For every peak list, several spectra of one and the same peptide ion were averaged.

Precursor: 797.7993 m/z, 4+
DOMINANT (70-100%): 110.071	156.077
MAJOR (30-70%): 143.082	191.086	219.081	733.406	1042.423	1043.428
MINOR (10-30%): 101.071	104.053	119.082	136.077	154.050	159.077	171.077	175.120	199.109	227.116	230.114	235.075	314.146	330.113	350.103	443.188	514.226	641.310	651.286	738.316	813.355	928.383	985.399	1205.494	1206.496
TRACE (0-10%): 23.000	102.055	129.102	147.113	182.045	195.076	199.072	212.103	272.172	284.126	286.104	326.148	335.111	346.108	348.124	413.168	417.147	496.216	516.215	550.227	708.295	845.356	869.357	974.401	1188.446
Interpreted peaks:
156.077 y1 +H
227.116 y2 +A
314.146 y3 +S
443.188 y4 +E
514.226 y5 +A
651.286 y6 +H
326.148 y6^2+
738.316 y7 +S
869.357 y8 +M
1188.446 y11 +GM(ox)D
235.075 b2 +SM(ox)
350.103 b3 +D
496.216 y5-18
171.077 b2-64
286.104 b3-64
417.147 b4-64
284.126 PEG internal
330.113 DMT-18 internal
348.124 DMT internal
413.168 PEGE internal
550.227 PEGEH internal
101.071 imm(Q)
102.055 imm(E)
104.053 imm(M)
110.071 imm(H)
First choice: SM(ox)DMTQPEGEHSAHEGMEGM(ox)DMSHAESAH (55%) or SM(ox)DMTQPEGEHSAHEGM(ox)EGMDMSHAESAH (10%) or SM(ox)DM(ox)TQPEGEHSAHEGMEGMDMSHAESAH (5%) or SM(ox)DMTQPEGEHSAHEGMEGMDM(ox)SHAESAH (5%)

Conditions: Species of origin: Escherichia coli. Ion dissociation was performed by HCD.